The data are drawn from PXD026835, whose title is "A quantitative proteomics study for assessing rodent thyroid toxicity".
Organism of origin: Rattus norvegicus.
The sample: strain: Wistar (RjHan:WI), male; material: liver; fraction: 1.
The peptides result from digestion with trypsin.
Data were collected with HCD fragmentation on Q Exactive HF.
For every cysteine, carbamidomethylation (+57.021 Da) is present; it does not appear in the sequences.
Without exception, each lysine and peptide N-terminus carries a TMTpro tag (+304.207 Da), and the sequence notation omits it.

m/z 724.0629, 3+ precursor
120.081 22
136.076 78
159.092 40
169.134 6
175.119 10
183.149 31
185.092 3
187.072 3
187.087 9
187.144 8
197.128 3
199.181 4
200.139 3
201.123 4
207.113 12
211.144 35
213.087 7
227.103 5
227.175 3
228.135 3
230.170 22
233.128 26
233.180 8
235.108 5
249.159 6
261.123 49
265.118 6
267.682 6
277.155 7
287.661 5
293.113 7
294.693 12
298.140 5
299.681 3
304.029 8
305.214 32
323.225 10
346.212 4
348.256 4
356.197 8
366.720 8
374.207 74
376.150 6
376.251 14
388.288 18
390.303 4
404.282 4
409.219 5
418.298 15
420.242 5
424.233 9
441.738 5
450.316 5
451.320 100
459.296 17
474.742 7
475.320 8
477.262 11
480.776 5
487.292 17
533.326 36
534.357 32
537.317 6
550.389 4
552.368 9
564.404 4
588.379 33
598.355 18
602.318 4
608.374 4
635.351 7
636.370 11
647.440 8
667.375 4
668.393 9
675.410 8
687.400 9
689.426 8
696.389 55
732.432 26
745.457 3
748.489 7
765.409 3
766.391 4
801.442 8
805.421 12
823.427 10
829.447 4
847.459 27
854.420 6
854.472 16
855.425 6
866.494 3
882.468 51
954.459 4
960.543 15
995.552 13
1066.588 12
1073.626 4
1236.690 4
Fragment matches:
451.32  y1
598.36  y2
299.68  y2++
418.30  b1
533.33  b2
696.39  b3
882.47  b4
995.55  b5
1066.59  b6
534.36  y2-CH4SO
267.68  y2-CH4SO++
647.44  y3-CH4SO
748.49  y4-CH4SO
390.30  a1
668.39  a3
854.47  a4
136.08  Y immonium
159.09  W immonium
305.21  intact tag
Peptide call: LDYWLAYETIM[Oxidation]K, 99%
Elemental formula: C90[13C]14H158N16[15N]4O27S
Bonds covered: 8 of 11
Protein: L-gulonolactone oxidase (Gulo, P10867)
Protein positions: 377-388
Protein's organism: Rattus norvegicus
Order not fixed by the main ion series: Y7-I10